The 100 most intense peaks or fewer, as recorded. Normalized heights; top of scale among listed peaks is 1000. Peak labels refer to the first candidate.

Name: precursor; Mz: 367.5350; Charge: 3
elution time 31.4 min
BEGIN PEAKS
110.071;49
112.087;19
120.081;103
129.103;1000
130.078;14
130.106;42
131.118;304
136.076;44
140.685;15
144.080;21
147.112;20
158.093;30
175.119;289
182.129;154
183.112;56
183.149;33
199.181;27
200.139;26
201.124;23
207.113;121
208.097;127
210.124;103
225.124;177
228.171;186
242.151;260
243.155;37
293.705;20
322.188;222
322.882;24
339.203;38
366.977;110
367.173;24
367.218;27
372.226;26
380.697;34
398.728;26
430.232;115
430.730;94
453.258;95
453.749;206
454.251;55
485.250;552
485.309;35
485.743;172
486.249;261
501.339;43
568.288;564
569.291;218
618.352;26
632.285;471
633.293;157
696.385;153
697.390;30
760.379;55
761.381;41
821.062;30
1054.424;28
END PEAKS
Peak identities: {"175.119": "y1", "322.188": "y2", "485.250": "y3", "632.285": "y4", "760.379": "y5", "380.697": "y5(2+)", "430.232": "y6(2+)", "242.151": "b2", "158.093": "y1-NH3", "568.288": "y4-CH4SO", "696.385": "y5-CH4SO", "485.743": "y7-NH3(2+)", "225.124": "b2-NH3", "228.171": "internal VK", "112.087": "imm(R-NH3)", "120.081": "imm(F)", "136.076": "imm(Y)", "243.155": "b2 isotope", "430.730": "y6(2+) isotope", "486.249": "y3 isotope", "569.291": "y4-CH4SO isotope", "633.293": "y4 isotope", "697.390": "y5-CH4SO isotope", "761.381": "y5 isotope"}
Best hit: LQVKM[+15.9949]YFR
Posterior probability: 0.99
Lower-ranked matches: none
Precursor error: -1.5 ppm
Matched intensity: 59%
Backbone bonds with an ion: 6 of 7
Protein's organism: Homo sapiens
Observed mass: 1099.583 Da
Residues whose order the peaks leave open: L1-Q2

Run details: The biological material was derived from Homo sapiens. Digestion enzyme: trypsin. The technique used to fragment the peptides was HCD.